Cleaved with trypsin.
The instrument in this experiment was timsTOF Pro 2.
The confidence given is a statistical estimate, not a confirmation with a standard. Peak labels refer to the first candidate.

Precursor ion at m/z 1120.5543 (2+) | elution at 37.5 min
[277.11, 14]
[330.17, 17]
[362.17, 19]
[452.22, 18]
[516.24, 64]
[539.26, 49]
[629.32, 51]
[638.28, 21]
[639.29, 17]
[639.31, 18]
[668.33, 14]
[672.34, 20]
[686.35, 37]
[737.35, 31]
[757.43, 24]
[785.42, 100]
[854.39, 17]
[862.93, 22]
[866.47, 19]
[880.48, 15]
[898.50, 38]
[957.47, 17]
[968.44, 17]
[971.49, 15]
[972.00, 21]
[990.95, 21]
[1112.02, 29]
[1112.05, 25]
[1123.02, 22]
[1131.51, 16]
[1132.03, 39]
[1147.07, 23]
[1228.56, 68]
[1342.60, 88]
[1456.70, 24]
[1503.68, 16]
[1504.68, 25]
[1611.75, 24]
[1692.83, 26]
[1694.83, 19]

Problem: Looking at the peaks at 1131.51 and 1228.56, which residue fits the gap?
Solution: Between the peaks lies a gap of 97.05, matching proline (P), for which the residue mass is 97.05.

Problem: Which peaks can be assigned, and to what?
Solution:
y5	639.31
y8 +GGT	854.39
y9 +N	968.44
y10 +Y	1131.51
y11 +P	1228.56
y12 +N	1342.60
y15 +GVI	1611.75
y16++ +I	862.93
b3 +SLE	330.17
b4 +W	516.24
b5 +I	629.32
b6 +G	686.35
b7 +V	785.42
b8 +I	898.50
b6-H2O	668.33
b8-H2O	880.48
a7	757.43
prec-NH3++	1112.05

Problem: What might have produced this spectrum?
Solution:
1) SLEWIGVINPYNGGTSYNQK: 0.99